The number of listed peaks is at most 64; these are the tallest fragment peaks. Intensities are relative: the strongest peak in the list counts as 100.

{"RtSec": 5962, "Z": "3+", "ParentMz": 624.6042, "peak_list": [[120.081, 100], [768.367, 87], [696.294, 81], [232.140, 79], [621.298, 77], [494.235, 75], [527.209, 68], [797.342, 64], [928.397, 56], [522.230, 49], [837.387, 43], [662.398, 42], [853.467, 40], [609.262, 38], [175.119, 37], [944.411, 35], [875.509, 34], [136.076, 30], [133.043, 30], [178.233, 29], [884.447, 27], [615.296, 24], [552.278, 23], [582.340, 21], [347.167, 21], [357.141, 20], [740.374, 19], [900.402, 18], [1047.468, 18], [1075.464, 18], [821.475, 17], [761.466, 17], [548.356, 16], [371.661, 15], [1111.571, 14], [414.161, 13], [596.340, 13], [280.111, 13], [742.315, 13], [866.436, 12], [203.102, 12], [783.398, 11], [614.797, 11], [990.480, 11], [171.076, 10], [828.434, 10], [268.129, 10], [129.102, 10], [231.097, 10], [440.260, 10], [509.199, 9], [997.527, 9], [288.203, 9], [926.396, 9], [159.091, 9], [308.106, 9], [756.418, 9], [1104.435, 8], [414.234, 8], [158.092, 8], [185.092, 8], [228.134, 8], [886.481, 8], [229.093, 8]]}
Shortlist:
* SRYDVFC[+57.0215]FTSN[+0.9840]FN[+0.9840]GR (99%)
Chemical formula: C82H114N22O27S; Explained intensity: 59%; Species: Homo sapiens; Observed mass: 1870.791 Da
Annotation: 175.119 -> y1 | 232.140 -> y2 | 347.167 -> y3 | 494.235 -> y4 | 609.262 -> y5 | 696.294 -> y6 | 797.342 -> y7 | 944.411 -> y8 | 1104.435 -> y9 | 522.230 -> b4 | 621.298 -> b5 | 768.367 -> b6 | 928.397 -> b7 | 1075.464 -> b8 | 158.092 -> y1-NH3 | 926.396 -> y8-H2O | 740.374 -> a6 | 900.402 -> a7 | 1047.468 -> a8 | 280.111 -> int. FC[+57.0215]-CO | 308.106 -> int. FC[+57.0215] | 120.081 -> imm(F) | 133.043 -> imm(C(cam)) | 136.076 -> imm(Y)

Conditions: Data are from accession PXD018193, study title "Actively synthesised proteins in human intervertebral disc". Sample: Homo sapiens. Conditions of this sample: material: annulus fibrosus; treatment: ex vivo explant culture with heavy arginine and lysine in hypoxia (1% oxygen); time: 7 days; medium: arginine- and lysine-free alpha-MEM with 10% dialysed FBS, Arg6 and Lys4. Protein digestion was performed with trypsin. Note that the data were acquired on Orbitrap Fusion Lumos with HCD fragmentation.